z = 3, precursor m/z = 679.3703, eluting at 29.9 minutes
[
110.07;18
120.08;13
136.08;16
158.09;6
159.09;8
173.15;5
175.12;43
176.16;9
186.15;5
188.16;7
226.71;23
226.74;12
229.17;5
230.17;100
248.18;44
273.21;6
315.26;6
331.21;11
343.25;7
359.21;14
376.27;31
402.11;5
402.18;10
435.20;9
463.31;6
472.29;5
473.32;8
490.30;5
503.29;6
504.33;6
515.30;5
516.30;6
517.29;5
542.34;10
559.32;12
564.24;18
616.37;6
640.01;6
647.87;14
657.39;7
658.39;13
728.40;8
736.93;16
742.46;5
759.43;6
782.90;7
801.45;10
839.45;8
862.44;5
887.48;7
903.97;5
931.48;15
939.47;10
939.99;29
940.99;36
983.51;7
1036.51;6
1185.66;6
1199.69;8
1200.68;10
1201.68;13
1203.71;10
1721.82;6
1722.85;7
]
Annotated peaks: 175.12: y1 +R | 435.20: y3 +ME | 564.24: y4 +E | 1036.51: y6 +K[TMT6plex]D | 782.90: y11(2+) | 839.45: y12(2+) +L | 359.21: b1 +[TMT6plex]-E | 472.29: b2 +L | 559.32: b3 +S | 658.39: b4 +V | 759.43: b5 +T | 887.48: b6 +Q | 736.93: b9(2+) +IK[TMT6plex]D | 801.45: b10(2+) +E | 931.48: b12(2+) +ME | 158.09: y1-NH3 | 728.40: b9-NH3(2+) | 331.21: a1 | 230.17: whole tag
Top hit: [TMT6plex]-ELSVTQIK[TMT6plex]DEMER - very strong
Mods: a TMT 6/10/11-plex tag on the N-terminus and a TMT 6/10/11-plex tag on K8
Bonds covered: 10 of 12
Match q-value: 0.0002

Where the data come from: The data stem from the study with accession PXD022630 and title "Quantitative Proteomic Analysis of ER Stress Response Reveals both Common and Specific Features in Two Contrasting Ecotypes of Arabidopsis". Taxonomy: Arabidopsis thaliana. The protease here was trypsin. Which instrument and fragmentation? Q Exactive and HCD.